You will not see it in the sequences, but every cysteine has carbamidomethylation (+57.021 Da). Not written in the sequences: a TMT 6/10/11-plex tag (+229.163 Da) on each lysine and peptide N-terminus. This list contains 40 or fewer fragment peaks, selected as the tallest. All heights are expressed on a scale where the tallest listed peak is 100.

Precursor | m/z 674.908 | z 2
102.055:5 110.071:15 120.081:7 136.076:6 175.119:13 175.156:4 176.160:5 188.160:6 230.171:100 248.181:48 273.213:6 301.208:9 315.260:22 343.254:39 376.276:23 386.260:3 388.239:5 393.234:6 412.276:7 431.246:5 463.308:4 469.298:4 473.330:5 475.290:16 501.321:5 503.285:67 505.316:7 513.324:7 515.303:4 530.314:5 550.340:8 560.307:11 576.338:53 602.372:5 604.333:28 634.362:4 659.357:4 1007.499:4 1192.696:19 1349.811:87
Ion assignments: 102.055 = E immonium | 230.171 = whole tag | 273.213 = a_1 | 301.208 = b_1 | 376.276 = y_1 | 388.239 = b_2 | 473.330 = a_3 | 501.321 = b_3 | 505.316 = y_2 | 602.372 = b_4 | 634.362 = y_3
Ranked matches:
#1 ASLTLEEK - 90%
Calculated mass: 1347.8015 Da
Matched intensity: 26%
Protein's organism: Homo sapiens
Order not fixed by the main ion series: none

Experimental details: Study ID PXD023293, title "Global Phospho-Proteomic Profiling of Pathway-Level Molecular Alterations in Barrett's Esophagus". This one is from Homo sapiens. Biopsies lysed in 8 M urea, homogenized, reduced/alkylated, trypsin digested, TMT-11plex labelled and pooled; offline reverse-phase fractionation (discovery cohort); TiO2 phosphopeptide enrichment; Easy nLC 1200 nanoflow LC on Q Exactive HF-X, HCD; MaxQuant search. The sample: material: esophageal biopsy; multiplexed: Barrett's esophagus, paired adjacent normal and non-Barrett's control biopsies. Enzyme: trypsin. Instrument of acquisition: Q Exactive HF-X. Fragments with a clear isotope pattern were recalculated as singly charged ions.